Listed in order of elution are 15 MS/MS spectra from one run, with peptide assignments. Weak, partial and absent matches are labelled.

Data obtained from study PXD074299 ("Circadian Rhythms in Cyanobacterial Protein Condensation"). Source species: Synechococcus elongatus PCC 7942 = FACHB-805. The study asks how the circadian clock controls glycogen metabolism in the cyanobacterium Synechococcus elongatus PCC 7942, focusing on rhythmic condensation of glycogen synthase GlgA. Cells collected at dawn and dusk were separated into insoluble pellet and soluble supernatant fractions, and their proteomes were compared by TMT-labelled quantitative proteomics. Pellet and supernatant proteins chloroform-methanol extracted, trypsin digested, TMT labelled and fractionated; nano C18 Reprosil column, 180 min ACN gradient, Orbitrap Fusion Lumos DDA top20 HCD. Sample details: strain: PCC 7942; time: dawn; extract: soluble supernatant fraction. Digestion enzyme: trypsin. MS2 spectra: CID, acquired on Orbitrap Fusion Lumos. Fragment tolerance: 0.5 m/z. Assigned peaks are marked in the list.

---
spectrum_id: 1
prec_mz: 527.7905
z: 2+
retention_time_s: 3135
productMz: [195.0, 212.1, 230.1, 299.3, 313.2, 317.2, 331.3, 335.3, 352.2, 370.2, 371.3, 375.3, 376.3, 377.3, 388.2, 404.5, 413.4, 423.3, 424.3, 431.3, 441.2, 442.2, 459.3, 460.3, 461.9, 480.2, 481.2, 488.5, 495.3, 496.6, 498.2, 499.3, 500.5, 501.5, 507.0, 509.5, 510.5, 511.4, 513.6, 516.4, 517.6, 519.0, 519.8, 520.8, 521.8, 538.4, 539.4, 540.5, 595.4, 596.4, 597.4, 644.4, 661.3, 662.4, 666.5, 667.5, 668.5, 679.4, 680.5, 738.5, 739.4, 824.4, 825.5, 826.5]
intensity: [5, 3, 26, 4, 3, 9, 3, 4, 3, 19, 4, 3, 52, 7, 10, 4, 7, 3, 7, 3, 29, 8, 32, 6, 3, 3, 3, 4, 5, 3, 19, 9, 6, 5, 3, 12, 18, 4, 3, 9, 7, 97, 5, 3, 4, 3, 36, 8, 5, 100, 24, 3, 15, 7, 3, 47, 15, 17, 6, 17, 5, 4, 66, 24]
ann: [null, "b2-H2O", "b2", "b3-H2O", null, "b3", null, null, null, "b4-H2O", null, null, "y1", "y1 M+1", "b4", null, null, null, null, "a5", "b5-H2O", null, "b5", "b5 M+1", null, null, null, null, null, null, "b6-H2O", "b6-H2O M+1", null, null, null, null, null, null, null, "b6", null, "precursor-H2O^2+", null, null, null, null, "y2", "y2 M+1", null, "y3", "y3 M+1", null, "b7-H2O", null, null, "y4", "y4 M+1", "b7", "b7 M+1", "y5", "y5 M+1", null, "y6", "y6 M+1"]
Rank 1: TQSAAGYK[+229.1629] (confidence 99%)
Bonds covered: 6 of 7
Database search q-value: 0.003

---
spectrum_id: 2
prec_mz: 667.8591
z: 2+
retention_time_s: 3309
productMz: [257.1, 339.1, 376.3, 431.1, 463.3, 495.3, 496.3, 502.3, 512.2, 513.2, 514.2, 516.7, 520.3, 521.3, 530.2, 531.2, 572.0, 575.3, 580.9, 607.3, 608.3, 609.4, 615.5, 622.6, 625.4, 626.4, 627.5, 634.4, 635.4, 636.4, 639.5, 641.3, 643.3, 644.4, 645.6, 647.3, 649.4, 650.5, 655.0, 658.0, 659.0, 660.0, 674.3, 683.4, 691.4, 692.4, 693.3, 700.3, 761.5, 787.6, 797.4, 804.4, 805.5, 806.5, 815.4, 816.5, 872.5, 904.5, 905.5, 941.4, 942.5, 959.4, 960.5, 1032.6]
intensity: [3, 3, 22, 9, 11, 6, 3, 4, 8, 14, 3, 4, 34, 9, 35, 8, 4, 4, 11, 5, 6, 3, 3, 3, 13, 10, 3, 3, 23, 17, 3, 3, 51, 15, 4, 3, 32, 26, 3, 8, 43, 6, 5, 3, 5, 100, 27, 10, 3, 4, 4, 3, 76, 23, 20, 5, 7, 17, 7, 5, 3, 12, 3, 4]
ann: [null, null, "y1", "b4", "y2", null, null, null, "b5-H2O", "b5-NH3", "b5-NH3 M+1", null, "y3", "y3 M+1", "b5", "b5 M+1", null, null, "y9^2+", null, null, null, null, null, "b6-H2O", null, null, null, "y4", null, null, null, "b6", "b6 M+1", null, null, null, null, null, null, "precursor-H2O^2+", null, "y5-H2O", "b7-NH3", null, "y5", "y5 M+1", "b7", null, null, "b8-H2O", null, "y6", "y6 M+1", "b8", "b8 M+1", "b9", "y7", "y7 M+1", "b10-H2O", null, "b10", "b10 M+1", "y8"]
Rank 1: SSQQVLGDGSK[+229.1629] (confidence 99%)
Bonds covered: 9 of 10
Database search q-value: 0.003

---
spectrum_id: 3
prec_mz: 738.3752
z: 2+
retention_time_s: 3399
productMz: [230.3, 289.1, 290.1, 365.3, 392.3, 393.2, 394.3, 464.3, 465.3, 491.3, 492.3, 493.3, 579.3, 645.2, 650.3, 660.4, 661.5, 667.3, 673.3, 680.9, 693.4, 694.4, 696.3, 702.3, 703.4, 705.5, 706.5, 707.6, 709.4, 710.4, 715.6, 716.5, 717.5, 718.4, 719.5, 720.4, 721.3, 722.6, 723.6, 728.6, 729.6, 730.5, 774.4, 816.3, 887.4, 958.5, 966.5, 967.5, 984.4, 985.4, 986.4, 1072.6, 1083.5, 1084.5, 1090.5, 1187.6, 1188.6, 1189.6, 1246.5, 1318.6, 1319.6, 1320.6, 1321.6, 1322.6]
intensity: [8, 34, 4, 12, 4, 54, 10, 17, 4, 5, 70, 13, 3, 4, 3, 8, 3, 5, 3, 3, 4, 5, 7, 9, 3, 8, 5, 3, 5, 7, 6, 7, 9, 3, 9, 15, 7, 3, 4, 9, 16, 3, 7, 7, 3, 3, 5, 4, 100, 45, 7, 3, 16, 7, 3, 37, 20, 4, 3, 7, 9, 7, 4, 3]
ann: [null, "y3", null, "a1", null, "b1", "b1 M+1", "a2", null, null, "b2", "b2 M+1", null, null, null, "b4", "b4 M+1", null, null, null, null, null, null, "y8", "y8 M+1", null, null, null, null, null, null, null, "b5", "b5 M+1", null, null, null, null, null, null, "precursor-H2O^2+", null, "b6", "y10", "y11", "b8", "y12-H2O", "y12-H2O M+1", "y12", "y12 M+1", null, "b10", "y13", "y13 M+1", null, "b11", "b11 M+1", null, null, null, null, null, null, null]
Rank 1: [+229.1629]-YVPAGGPSGGN[+0.9840]GGR (confidence 99%)
Bonds covered: 9 of 13
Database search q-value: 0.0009

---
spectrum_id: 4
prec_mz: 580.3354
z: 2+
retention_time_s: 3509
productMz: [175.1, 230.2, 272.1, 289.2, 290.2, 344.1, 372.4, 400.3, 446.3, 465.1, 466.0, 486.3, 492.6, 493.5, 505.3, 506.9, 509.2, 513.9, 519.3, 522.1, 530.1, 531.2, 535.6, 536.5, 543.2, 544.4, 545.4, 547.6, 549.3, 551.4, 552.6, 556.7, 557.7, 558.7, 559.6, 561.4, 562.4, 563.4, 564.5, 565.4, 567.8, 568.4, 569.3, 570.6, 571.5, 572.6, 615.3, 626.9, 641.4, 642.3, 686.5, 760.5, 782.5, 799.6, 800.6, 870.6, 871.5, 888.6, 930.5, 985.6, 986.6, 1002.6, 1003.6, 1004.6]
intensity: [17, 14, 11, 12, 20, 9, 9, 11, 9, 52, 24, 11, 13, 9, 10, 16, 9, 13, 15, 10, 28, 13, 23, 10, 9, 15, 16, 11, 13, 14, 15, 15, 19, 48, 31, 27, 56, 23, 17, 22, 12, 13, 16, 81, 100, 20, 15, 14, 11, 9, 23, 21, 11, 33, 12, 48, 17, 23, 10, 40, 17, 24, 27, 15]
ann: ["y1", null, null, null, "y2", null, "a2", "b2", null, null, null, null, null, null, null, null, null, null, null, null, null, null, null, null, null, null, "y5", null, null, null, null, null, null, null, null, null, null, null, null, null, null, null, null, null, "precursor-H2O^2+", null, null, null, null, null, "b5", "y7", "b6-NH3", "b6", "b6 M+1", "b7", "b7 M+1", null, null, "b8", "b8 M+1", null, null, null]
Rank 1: [+229.1629]-GISQAIAN[+0.9840]R (confidence 95%)
Bonds covered: 6 of 8
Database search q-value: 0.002

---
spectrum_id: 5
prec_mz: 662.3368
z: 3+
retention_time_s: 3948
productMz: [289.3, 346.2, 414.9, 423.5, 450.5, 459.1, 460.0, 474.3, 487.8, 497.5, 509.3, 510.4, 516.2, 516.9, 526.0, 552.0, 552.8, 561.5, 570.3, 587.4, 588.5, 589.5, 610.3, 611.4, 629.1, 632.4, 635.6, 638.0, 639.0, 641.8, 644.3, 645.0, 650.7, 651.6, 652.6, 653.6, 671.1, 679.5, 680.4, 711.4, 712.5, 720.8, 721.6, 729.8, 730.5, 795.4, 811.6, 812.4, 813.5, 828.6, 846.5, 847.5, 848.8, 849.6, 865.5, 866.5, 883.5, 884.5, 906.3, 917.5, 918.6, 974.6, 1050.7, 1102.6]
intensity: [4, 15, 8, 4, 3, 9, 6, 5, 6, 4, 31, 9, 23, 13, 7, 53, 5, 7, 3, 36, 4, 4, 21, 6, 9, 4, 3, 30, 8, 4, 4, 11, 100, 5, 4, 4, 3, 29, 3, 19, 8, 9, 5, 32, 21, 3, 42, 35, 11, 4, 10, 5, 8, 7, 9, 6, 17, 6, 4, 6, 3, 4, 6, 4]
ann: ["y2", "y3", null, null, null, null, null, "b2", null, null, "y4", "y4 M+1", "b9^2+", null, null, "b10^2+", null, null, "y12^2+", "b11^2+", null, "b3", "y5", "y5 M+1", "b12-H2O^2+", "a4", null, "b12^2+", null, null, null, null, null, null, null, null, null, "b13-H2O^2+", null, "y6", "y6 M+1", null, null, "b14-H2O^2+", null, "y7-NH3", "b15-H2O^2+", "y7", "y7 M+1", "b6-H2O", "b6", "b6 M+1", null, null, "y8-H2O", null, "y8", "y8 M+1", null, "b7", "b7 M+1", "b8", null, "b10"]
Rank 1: [+229.1629]-MLN[+0.9840]ASVAGGAATTTYGNR (confidence 95%)
Bonds covered: 13 of 17
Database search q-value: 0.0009

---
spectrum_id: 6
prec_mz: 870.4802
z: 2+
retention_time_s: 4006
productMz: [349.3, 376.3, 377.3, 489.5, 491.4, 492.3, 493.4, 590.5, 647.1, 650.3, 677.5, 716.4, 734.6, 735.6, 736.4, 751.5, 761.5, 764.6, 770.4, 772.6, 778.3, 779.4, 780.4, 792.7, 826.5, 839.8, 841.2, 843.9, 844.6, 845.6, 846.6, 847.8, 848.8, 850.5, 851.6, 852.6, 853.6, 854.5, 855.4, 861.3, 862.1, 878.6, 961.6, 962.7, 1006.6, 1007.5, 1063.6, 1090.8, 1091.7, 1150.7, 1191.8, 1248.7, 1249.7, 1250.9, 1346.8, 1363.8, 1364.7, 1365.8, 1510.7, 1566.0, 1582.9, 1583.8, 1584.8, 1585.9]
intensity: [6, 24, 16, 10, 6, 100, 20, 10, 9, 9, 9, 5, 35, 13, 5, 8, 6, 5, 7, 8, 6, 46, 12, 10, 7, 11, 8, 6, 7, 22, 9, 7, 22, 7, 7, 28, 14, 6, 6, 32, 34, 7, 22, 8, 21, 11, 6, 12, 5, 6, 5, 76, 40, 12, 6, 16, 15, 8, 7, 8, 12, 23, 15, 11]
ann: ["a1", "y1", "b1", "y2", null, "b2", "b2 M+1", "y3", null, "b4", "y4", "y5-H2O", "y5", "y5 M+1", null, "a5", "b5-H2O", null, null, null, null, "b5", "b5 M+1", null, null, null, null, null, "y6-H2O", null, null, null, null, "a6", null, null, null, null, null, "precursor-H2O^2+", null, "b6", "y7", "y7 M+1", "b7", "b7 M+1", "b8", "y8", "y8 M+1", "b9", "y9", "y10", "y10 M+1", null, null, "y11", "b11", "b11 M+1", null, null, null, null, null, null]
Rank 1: [+229.1629]-FN[+0.9840]GTEVQGSTLK[+229.1629] (confidence 99%)
Bonds covered: 11 of 11
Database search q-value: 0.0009

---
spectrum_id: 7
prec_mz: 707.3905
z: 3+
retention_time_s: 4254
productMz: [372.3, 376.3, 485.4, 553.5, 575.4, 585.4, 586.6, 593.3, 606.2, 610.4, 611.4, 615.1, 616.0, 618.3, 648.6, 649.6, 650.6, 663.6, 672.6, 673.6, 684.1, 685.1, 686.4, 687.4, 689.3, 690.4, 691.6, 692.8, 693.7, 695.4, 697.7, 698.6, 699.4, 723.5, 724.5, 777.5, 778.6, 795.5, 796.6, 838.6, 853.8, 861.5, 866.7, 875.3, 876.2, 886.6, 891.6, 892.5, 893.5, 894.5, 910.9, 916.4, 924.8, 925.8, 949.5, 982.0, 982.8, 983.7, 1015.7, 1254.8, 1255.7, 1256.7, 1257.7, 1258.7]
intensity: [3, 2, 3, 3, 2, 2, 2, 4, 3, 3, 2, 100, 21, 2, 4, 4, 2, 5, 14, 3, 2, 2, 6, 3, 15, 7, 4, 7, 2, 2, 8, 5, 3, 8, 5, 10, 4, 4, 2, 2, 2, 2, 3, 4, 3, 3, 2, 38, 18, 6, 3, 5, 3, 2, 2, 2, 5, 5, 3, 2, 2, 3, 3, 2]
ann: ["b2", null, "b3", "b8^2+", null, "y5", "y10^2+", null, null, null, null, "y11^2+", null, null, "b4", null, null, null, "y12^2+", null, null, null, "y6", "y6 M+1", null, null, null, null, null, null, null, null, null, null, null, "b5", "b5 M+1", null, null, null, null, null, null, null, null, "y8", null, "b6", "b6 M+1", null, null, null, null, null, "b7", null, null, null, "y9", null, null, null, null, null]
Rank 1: [+229.1629]-AALYEN[+0.9840]GRESITITVPR (confidence 99%)
Bonds covered: 10 of 16
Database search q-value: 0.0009

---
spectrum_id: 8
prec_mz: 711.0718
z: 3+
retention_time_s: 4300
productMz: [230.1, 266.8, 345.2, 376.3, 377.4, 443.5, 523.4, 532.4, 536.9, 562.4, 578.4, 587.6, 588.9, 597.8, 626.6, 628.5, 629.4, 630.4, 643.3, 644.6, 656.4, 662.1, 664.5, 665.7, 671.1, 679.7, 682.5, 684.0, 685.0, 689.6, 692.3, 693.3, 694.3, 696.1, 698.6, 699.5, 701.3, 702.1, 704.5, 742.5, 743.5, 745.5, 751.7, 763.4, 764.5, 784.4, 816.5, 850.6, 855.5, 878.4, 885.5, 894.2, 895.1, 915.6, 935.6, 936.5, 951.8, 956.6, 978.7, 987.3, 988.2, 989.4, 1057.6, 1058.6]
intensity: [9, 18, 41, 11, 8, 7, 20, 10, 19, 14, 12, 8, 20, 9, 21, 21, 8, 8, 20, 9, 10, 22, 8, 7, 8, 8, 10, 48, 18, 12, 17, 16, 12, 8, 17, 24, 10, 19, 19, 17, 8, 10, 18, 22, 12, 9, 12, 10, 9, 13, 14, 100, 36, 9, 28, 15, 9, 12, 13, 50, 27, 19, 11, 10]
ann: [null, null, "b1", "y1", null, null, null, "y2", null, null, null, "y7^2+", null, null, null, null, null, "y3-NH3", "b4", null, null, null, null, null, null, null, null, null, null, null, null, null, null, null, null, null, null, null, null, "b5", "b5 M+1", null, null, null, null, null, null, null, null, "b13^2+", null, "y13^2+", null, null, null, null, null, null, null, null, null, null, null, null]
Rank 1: [+229.1629]-N[+0.9840]GQIVQSEIVWDRK[+229.1629] (confidence 90%)
Bonds covered: 6 of 13
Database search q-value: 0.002

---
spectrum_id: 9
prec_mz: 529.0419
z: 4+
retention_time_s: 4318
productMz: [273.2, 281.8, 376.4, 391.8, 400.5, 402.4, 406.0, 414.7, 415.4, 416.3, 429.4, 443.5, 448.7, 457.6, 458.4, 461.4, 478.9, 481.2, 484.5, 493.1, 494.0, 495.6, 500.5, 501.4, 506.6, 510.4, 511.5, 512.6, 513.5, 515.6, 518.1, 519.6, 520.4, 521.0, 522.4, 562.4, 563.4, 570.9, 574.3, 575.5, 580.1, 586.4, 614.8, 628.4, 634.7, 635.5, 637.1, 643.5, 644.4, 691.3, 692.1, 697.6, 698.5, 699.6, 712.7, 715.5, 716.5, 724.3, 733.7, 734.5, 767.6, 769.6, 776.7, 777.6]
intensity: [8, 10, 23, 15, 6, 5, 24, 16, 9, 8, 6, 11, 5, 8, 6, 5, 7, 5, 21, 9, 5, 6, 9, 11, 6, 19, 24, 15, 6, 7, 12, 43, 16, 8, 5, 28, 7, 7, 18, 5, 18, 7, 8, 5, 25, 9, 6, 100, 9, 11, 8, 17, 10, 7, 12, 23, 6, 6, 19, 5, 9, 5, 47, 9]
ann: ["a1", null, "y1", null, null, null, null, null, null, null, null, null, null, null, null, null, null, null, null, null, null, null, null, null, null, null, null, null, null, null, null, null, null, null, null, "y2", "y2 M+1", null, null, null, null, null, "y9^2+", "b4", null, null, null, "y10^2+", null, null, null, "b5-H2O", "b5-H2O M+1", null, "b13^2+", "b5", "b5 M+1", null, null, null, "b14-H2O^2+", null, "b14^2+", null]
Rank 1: [+229.1629]-AVLDSIGATHGN[+0.9840]GQWK[+229.1629] (confidence 85%); [+229.1629]-AVLDSIGATHGNGQ[+0.9840]WK[+229.1629] (confidence 5%)
Bonds covered: 7 of 15
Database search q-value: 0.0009

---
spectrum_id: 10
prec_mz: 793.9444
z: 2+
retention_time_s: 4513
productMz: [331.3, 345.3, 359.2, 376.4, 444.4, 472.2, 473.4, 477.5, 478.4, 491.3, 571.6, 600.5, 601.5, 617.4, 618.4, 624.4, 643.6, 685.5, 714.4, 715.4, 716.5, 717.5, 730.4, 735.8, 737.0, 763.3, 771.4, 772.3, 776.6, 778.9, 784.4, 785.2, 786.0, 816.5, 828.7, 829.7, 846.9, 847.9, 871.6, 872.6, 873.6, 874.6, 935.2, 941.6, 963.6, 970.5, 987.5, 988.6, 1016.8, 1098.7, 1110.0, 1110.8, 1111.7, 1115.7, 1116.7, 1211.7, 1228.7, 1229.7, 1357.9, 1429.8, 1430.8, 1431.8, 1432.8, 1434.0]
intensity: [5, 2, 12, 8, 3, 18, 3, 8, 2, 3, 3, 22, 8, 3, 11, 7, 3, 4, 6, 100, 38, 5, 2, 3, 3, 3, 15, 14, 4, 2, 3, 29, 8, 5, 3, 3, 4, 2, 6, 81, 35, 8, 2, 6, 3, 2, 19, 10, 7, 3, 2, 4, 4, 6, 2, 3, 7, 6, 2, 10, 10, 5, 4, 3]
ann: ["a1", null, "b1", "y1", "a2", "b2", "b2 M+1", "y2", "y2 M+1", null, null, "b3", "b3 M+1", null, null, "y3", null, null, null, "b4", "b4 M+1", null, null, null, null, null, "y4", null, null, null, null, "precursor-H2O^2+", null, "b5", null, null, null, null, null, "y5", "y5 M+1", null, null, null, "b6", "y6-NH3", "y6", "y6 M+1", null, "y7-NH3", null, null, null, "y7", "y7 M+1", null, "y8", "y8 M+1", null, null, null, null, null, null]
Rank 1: [+229.1629]-ELQN[+0.9840]TFFTK[+229.1629] (confidence 98%)
Bonds covered: 8 of 8
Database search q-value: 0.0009

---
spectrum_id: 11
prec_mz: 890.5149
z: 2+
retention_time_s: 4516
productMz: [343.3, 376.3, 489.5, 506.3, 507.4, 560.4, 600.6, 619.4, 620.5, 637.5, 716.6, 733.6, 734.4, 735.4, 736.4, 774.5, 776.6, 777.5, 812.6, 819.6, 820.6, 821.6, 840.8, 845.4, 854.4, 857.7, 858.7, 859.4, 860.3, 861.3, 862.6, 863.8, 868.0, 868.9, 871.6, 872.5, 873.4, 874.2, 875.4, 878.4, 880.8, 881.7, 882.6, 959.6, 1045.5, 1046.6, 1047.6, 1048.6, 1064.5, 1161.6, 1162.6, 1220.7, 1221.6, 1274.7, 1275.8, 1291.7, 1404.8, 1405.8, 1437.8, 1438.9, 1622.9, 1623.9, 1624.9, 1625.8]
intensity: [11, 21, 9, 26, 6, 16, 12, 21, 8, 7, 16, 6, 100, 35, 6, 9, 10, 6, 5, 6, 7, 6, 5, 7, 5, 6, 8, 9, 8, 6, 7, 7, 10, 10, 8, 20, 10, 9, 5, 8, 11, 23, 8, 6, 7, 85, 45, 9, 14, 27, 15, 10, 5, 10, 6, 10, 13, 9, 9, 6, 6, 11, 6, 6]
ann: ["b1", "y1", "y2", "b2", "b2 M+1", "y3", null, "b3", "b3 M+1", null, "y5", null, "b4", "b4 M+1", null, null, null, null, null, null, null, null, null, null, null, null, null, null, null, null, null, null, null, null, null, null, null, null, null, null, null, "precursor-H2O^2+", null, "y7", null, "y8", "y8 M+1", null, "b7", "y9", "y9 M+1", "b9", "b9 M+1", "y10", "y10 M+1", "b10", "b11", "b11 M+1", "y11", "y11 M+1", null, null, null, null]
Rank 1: [+229.1629]-LYLN[+0.9840]SNEGVAIK[+229.1629] (confidence 99%)
Bonds covered: 9 of 11
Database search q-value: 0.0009

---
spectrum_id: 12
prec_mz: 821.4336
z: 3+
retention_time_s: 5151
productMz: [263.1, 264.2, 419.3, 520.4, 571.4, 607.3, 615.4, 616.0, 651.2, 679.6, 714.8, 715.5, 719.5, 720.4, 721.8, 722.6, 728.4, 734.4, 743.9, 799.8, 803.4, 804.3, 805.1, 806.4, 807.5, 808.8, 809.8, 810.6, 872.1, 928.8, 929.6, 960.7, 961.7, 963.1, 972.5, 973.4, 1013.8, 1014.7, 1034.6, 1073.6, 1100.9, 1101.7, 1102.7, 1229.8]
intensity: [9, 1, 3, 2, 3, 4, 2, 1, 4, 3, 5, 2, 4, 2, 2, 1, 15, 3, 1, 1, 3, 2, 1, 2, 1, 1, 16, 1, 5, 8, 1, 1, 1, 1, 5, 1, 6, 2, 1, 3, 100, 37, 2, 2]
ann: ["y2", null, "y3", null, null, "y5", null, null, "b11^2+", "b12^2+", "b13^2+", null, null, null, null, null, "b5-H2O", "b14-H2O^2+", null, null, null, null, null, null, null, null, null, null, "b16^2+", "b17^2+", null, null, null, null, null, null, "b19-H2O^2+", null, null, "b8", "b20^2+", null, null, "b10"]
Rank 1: [+229.1629]-GWGESTIIGVAGAGQEISTRPF (confidence 90%)
Bonds covered: 9 of 21
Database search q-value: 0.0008
Peptide ends: one end was not made by the enzyme

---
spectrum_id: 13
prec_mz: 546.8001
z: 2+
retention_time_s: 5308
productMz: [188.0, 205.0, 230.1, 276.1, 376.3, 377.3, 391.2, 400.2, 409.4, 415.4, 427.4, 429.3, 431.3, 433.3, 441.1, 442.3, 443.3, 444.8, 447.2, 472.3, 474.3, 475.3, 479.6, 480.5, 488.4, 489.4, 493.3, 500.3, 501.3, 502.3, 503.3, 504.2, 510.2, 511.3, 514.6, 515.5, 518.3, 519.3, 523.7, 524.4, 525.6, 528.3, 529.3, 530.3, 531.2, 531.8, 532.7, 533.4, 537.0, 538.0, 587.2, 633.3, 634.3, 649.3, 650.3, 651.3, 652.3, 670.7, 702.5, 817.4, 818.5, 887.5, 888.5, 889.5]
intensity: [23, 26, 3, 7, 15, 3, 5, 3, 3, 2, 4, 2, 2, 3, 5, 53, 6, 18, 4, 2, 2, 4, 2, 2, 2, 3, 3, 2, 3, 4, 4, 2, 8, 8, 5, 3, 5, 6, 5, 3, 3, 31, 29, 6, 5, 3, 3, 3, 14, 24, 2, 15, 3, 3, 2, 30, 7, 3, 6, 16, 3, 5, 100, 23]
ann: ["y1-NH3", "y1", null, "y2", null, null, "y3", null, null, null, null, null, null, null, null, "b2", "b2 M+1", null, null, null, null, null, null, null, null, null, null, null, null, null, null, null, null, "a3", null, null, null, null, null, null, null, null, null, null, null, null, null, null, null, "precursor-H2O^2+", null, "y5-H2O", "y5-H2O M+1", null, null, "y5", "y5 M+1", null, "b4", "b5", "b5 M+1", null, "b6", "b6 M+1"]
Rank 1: [+229.1629]-LVPYDAW (confidence 90%)
Bonds covered: 4 of 6
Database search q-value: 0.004
Peptide ends: one end was not made by the enzyme

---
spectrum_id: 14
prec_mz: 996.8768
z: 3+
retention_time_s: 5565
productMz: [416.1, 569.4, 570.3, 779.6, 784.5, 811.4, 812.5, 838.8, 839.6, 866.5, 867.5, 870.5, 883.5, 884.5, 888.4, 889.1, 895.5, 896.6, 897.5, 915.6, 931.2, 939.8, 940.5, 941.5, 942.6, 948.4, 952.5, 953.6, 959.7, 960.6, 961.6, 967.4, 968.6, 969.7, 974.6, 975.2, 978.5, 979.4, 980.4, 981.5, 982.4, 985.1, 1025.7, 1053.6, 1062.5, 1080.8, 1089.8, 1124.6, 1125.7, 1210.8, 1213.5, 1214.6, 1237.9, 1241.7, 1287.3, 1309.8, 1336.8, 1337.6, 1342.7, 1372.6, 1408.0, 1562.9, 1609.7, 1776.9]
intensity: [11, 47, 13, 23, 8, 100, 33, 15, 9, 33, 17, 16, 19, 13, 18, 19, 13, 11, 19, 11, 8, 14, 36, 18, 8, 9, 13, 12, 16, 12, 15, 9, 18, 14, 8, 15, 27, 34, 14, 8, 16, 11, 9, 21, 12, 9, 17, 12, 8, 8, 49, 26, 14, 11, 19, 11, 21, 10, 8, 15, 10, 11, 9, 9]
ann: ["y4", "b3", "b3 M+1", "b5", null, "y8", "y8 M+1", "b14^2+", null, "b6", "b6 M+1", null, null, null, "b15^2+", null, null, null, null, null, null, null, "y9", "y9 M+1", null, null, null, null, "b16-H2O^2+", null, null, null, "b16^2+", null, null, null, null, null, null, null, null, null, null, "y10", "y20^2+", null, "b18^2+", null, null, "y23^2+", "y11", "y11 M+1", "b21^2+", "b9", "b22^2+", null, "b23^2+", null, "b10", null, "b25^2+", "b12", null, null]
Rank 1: [+229.1629]-ILLPLSPDYTGYGGVC[+57.0215]LEPQAVVAAR (confidence 90%)
Bonds covered: 15 of 25
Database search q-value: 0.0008

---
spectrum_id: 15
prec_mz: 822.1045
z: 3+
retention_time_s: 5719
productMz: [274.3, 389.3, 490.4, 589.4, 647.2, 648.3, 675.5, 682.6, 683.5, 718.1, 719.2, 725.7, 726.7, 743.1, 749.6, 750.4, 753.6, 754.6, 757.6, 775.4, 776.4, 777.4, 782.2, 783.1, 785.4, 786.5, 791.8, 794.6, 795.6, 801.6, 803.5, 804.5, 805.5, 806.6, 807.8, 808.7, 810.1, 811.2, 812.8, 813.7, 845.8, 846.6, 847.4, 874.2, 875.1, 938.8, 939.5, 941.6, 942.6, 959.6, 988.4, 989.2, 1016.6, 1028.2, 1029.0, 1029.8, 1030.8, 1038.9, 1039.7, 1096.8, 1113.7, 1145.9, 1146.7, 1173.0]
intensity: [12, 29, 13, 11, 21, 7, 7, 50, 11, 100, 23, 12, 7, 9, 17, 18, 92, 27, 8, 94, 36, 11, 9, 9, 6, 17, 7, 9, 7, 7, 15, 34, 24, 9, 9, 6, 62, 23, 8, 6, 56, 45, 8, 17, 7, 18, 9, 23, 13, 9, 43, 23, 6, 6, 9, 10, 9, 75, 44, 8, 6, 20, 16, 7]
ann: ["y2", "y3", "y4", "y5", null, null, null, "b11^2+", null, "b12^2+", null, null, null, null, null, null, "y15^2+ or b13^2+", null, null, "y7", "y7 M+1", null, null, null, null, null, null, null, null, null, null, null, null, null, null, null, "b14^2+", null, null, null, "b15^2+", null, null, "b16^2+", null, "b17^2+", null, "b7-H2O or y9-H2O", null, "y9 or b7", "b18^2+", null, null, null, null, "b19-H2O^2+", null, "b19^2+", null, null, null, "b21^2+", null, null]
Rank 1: [+229.1629]-TLLM[+15.9949]SPAM[+31.9898]VAAAAIAGEVTDVR (confidence 70%); none of these (confidence 30%)